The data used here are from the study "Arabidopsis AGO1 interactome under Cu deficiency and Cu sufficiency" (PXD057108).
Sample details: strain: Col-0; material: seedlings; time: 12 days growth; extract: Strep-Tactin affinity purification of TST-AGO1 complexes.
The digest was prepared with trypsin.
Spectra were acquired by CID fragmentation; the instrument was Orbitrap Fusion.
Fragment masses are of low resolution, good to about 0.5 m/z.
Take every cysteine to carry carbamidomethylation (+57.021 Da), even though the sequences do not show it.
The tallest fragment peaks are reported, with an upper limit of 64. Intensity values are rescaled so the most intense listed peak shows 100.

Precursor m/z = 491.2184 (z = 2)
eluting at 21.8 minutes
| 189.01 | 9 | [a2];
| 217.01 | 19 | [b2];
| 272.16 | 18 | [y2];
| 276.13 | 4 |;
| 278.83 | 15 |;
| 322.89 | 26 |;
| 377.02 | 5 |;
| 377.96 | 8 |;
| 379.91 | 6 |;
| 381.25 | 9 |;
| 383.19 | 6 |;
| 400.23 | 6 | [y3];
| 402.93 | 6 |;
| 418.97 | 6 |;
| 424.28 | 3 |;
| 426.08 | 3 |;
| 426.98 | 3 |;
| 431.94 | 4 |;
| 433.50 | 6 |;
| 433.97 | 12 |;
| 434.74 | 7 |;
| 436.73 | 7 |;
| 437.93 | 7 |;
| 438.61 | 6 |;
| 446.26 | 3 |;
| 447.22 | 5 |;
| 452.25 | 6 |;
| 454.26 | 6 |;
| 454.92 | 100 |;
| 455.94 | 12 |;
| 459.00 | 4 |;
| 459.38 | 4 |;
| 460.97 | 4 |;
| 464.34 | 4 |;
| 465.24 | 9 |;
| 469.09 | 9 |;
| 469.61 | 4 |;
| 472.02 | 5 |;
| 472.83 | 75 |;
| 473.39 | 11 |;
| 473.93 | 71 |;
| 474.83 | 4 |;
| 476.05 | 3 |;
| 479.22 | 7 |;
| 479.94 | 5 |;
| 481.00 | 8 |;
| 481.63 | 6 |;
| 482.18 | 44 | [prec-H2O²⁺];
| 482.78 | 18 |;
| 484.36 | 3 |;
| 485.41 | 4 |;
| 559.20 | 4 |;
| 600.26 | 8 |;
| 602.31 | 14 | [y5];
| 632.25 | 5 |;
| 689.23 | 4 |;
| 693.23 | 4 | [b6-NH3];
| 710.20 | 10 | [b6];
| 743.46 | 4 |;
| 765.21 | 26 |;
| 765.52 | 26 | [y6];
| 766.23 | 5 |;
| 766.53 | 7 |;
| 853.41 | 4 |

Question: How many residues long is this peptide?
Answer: The peptide is 8 residues long.

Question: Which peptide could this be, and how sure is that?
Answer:
1) SEYDSQPR [probable, 95%]

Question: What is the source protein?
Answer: AT4g05150/C17L7_70 (At4g05150, Q940N7), residues 51 to 58 (shared; other genes: 3).